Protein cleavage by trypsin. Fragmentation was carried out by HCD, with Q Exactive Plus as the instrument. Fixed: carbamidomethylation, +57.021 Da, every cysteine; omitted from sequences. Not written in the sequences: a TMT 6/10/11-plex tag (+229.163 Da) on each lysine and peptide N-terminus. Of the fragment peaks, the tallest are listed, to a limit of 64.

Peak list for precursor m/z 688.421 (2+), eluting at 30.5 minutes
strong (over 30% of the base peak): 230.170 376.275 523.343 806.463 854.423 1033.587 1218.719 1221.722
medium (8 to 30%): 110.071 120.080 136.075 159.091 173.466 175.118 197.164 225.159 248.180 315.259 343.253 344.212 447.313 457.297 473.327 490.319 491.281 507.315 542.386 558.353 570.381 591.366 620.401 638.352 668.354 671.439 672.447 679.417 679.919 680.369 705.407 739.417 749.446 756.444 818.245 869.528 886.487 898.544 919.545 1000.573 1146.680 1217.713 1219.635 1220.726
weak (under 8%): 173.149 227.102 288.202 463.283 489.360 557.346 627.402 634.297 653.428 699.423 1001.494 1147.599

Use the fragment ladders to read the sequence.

With m/z 688.421 and charge 2+, the precursor has a neutral mass of 1374.827 Da.

From the C-terminus, the y series, with water plus one proton (19.018) as its origin:
y1 376.275: +357.257 = K(+229.16)
y2 507.315: +131.040 = M
y3 620.401: +113.086 = L/I
y4 749.446: +129.045 = a mass that would fit E
y5 806.463: +57.017 = G
y6 919.545: +113.082 = L/I
y7 1033.587: +114.042 = N
Difference between MH+ and the last y ion: 342.25 = L/I with the terminal +229.16

b ions in order from the N-terminus, measured from a proton (1.007):
b1 343.253: +342.246 = L/I with the terminal +229.16
b2 457.297: +114.044 = N
b3 570.381: +113.084 = L/I
b4 627.402: +57.021 = G
b5 756.444: +129.042 = a mass that would fit E
b6 869.528: +113.084 = L/I
b7 1000.573: +131.045 = M
From the final b ion to the full peptide (MH+, water subtracted): 357.25 = K(+229.16)

So far the sequence reads LNLG[129.042 Da]LMK, with masses in place of the unread parts. L = Leu or Ile.

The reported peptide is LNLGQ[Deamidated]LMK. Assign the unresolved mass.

129.042 = Q[Deamidated] (calculated 129.043)
The peptide's calculated mass is 1374.831 Da.

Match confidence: 99%
Marked peaks: 376.275 y1; 507.315 y2; 620.401 y3; 749.446 y4; 806.463 y5; 919.545 y6; 1033.587 y7; 343.253 b1; 457.297 b2; 570.381 b3; 627.402 b4; 756.444 b5; 869.528 b6; 1000.573 b7; 739.417 b5-NH3; 315.259 a1; 542.386 a3; 679.417 p-H2O 2+; 230.170 whole tag